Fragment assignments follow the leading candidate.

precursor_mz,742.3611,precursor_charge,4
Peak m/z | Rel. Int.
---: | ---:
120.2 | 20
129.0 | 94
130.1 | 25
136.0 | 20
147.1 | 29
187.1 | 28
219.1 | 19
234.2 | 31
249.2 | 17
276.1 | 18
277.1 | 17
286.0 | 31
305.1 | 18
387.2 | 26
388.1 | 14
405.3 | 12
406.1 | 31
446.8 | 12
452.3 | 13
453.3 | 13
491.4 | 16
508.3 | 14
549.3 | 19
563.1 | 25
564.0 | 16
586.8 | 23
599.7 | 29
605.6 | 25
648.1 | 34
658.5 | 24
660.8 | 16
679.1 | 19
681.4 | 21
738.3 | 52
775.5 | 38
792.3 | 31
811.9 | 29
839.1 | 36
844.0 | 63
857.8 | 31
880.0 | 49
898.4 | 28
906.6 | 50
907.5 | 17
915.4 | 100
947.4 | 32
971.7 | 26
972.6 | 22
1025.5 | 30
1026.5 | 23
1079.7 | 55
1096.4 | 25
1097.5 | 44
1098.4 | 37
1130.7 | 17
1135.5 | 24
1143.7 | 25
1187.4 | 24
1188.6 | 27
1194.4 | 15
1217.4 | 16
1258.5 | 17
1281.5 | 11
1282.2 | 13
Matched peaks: 120.2 (imm(F)), 129.0 (y1-18), 147.1 (y1), 234.2 (y2), 276.1 (b2), 305.1 (y3), 387.2 (b3-18), 405.3 (b3 or b6^2), 452.3 (y4), 586.8 (y15^3), 648.1 (y17^3), 681.4 (b5), 738.3 (parent-18^4), 775.5 (y13^2), 811.9 (y21^3), 844.0 (y14^2), 915.4 (y16^2), 971.7 (y17^2), 1025.5 (b8), 1026.5 (b8 isotope), 1079.7 (y19^2), 1135.5 (y10), 1143.7 (y20^2), 1194.4 (b20^2), 1217.4 (y21^2), 1258.5 (b21^2), 1281.5 (y22^2)
Top hit: KFEEFQTDLAAHEERVNEVNQFASK (confidence 99%)
Calculated monoisotopic mass: 2965.4206 Da | Precursor mass error: -1.8 ppm | Cleavages seen: 16 of 24 | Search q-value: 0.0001 | Precursor neutral mass: 2965.415 Da

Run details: Origin (species): Xenopus laevis. Digestion was done with trypsin. Fragmentation by HCD; spectra measured on Orbitrap Fusion. MS2 resolution: low (0.5 m/z tolerance).